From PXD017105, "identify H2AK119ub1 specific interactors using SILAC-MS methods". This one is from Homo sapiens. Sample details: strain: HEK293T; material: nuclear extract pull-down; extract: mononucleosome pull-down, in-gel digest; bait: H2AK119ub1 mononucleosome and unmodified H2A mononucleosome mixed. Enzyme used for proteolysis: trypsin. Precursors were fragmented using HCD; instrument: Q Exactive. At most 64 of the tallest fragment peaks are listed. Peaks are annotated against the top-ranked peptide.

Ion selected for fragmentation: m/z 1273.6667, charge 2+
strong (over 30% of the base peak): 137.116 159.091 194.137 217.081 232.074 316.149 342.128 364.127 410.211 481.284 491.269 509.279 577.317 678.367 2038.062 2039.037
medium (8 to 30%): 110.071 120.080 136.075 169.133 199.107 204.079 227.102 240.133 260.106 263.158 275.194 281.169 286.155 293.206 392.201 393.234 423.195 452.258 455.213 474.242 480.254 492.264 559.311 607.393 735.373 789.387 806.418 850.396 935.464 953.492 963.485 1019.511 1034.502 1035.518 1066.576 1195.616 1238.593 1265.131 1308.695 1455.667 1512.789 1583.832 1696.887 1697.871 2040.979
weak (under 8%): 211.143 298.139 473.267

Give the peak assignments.
110.071 (immonium H); 120.080 (immonium F); 137.116 (y1-H2O); 194.137 (b2); 199.107 (internal-TP); 217.081 (internal-SE); 227.102 (internal-PE); 263.158 (b3-H2O); 281.169 (b3); 298.139 (internal-SEV-H2O); 316.149 (internal-SEV); 342.128 (internal-PED); 392.201 (b4-H2O); 393.234 (y3); 410.211 (b4); 423.195 (internal-TPSH); 452.258 (internal-K[Label:13C(6)15N(2)]SEV); 455.213 (internal-EVPE); 481.284 (a5); 491.269 (b5-H2O); 509.279 (b5); 559.311 (y5-H2O); 577.317 (y5); 678.367 (y6); 735.373 (b7); 789.387 (y7-NH3); 806.418 (y7); 850.396 (b8); 953.492 (y8); 963.485 (b9); 1019.511 (y18++); 1066.576 (y9); 1195.616 (y10); 1265.131 (parent-NH3++); 1308.695 (y11); 1512.789 (y13); 1583.832 (y14)

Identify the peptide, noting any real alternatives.
1. GK[Label:13C(6)15N(2)]SEVPEDLAGFIELFQTPSHTK[Label:13C(6)15N(2)] [90%]